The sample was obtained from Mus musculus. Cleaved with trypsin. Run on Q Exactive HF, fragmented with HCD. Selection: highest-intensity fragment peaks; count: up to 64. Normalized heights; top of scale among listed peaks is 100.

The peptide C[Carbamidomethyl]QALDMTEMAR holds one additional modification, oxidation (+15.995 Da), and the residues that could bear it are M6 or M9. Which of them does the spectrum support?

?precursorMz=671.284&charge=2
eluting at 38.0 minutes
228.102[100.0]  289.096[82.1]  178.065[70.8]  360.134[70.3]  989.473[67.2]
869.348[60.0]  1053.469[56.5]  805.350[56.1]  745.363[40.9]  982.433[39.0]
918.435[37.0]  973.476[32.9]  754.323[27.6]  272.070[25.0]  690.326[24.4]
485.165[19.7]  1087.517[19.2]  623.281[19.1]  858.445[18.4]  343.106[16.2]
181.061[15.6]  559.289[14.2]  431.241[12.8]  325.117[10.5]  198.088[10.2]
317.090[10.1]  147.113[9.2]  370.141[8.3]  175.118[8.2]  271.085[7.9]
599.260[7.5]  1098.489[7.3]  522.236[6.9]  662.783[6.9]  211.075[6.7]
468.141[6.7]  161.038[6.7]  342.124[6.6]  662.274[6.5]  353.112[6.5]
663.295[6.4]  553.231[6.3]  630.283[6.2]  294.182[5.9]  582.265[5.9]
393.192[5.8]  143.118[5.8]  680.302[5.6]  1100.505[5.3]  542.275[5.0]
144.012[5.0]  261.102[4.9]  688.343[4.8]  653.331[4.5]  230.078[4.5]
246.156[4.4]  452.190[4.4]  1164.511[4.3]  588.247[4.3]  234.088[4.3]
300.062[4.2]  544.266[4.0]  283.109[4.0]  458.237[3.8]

Assigned site M9: C[Carbamidomethyl]QALDMTEM[Oxidation]AR. Compatible with y3 at 393.192, y4 at 522.236 and y5 at 623.281: M9. Not compatible: M6.

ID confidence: 99%
Annotated peaks:
175.118  y1
246.156  y2
393.192  y3
522.236  y4
623.281  y5
754.323  y6
869.348  y7
982.433  y8
1053.469  y9
289.096  b2
360.134  b3
588.247  b5
458.237  y4-CH4SO
690.326  y6-CH4SO
805.350  y7-CH4SO
918.435  y8-CH4SO
989.473  y9-CH4SO
1164.511  y10-NH3
582.265  y10-H2O++
271.085  b2-H2O
272.070  b2-NH3
342.124  b3-H2O
343.106  b3-NH3
261.102  a2
662.274  precursor-H2O++